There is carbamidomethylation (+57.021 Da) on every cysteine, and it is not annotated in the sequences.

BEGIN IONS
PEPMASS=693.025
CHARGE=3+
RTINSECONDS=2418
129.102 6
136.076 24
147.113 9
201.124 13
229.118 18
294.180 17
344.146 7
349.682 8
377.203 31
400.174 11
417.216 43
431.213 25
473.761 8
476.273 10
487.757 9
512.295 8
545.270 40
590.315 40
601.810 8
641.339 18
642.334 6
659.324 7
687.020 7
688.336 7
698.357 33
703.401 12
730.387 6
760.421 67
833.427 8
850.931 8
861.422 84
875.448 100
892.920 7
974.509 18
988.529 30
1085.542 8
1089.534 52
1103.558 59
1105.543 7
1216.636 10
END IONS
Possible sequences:
* AGRVGAEGYLDLDGINVTEK (prob. 0.99)
Modifications: none; Chemical formula: C89H145N25O32; Calculated mass: 2076.0487 Da; Precursor neutral mass: 2076.053 Da; Stretches of unproven order: A1-A6, T18-E19
Peak identities: 875.448 [y8+], 861.422 [b9+], 760.421 [y7+], 1103.558 [y10+], 1089.534 [b11+], 545.270 [b11++], 590.315 [y5+], 698.357 [b8+], 377.203 [y3+], 988.529 [y9+], 431.213 [b9++], 136.076 [Imm-Y], 641.339 [b7+], 974.509 [b10+], 229.118 [int(LD)], 201.124 [int(VT)], 703.401 [y6+], 1216.636 [y11+], 476.273 [y4+], 487.757 [b10++], 147.113 [y1+], 833.427 [a9+], 601.810 [b12++], 1085.542 [y10-H2O+], 512.295 [b6+], 349.682 [b8++], 850.931 [b17++], 659.324 [b13++], 687.020 [precursor-H2O+++], 344.146 [int(DLD)], 129.102 [y1-H2O+]

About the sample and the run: Experimental condition: run type: standard. How were the ions fragmented? By HCD. The sample consists of synthetic peptides.